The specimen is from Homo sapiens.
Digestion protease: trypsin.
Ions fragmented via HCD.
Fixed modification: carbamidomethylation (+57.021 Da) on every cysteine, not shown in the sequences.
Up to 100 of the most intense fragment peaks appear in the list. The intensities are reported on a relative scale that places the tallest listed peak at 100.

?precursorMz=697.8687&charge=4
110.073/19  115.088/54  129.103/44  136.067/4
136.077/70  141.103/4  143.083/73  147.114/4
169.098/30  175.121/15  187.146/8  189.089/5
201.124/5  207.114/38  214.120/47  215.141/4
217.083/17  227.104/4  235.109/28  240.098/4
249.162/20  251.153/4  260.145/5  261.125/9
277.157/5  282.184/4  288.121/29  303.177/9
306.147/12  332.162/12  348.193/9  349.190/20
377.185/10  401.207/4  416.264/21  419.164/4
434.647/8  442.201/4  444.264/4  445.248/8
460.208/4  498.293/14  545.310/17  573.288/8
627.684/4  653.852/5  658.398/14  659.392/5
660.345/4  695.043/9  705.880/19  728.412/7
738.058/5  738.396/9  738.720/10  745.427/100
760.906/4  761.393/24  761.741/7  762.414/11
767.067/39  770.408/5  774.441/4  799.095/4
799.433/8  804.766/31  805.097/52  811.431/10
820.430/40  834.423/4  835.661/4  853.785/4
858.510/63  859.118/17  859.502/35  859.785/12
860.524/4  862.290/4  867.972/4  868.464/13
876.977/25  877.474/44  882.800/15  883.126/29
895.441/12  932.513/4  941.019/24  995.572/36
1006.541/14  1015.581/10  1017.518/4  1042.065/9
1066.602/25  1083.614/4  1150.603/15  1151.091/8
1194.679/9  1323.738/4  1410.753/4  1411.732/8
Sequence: AAAYLSEAMKLTQSEQAHLSLELQR
Estimated probability: 99%
Modifications: none | Molecular formula: C120H198N34O40S | Mass error: +8.3 ppm | Intensity explained: 77% | Cleavages seen: 21 of 24 | Taxon: Homo sapiens | Precursor neutral mass: 2787.446 Da
Ions assigned:
mz,ion
110.07,H immonium
115.09,a2
136.08,Y immonium
143.08,b2
175.12,y1
187.15,int. LT-28
189.09,int. SE-28
201.12,int. LS
207.11,int. AY-28
214.12,b3
215.14,int. LT
217.08,int. SE
235.11,int. AY
249.16,int. YL-28
251.15,int. HL
260.15,int. MK
277.16,int. YL
288.12,int. SEA
303.18,y2
306.15,int. AAY
348.19,int. AYL
349.19,a4
377.19,b4
401.21,int. LSEA
416.26,y3
419.16,int. SEAM
444.26,int. AMKL
498.29,y8^2
545.31,y4
627.68,y16^3
653.85,y11-17^2
658.40,y5
695.04,y18^3
705.88,y12^2
738.06,y19^3
738.40,y19^3 isotope
745.43,y6
760.91,y13-18^2
761.39,y13-17^2
767.07,y20^3
804.77,y21^3
805.10,y21^3 isotope
811.43,y14-18^2
820.43,y14^2
858.51,y7
859.12,y22^3
867.97,y15-18^2
868.46,y15-17^2
876.98,y15^2
877.47,y15^2 isotope
882.80,y23^3
932.51,y16-17^2
941.02,y16^2
995.57,y8
1006.54,y17^2
1042.07,y18^2
1066.60,y9
1194.68,y10
1410.75,y12